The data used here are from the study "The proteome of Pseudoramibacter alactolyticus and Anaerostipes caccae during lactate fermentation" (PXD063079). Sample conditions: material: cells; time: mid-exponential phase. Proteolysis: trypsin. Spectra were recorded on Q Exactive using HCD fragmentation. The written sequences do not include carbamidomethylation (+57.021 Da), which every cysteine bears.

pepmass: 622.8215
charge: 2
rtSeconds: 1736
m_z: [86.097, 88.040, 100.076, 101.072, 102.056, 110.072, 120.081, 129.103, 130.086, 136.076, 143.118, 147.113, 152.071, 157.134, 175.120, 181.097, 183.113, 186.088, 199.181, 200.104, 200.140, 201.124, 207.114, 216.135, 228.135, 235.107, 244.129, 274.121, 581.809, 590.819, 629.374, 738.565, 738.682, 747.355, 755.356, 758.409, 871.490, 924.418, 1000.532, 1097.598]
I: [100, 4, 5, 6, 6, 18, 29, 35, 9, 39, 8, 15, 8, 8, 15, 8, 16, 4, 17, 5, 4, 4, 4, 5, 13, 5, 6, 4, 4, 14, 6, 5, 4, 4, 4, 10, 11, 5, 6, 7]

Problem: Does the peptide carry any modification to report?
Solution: Yes. To report: oxidation on M1.

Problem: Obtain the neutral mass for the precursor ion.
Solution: 1243.628 Da, calculated as (m/z − 1.00728) × 2.

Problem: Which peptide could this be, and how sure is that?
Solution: M(+15.99)PELENINIR (99%)

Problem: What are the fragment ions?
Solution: y1 at 175.12 | y5 at 629.37 | y6 at 758.41 | y7 at 871.49 | y8 at 1000.53 | y9 at 1097.60 | b2-CH4SO at 181.10 | precursor-CH4SO 2+ at 590.82 | imm. L/I at 86.10 | imm. E at 102.06

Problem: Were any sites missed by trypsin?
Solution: No.

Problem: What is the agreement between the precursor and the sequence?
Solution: Theory gives m/z 622.8188; the error is then +4.3 ppm.

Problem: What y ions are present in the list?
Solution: y1, y5, y6, y7, y8 and y9.

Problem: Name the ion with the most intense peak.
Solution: Ion: imm. L/I. m/z: 86.097. Corresponds to the immonium ion of leucine or isoleucine.